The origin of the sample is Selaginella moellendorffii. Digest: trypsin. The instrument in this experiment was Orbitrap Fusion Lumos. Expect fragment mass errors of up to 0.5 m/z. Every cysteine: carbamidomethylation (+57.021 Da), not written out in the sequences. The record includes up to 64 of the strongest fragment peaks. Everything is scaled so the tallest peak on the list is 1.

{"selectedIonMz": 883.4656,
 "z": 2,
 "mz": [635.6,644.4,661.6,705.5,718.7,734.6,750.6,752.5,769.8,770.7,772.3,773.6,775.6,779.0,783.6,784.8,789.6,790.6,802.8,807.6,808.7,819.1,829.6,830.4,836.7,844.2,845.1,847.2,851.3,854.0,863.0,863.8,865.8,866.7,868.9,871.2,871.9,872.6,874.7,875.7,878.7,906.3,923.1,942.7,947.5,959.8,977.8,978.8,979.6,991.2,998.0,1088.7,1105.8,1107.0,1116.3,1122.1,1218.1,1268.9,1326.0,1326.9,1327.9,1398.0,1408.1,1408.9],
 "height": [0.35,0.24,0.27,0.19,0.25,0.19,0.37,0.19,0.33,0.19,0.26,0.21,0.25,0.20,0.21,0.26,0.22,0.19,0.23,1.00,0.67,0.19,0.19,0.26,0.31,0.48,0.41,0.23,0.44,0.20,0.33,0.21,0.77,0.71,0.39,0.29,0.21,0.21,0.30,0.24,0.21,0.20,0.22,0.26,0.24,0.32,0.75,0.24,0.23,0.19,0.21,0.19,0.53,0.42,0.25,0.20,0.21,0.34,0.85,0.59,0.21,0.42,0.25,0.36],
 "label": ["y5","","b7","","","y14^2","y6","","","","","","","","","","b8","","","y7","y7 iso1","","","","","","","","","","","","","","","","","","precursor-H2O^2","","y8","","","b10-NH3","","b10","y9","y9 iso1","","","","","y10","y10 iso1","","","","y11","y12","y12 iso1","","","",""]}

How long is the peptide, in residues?
17 residues long.

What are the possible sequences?
NLAAAGYQVAGDYILAR
ID confidence: 0.99

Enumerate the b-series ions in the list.
b7, b8 and b10.

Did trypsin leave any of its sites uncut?
Missed sites: 0.

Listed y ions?
y5, y6, y7, y8, y9, y10, y11, y12 and y14.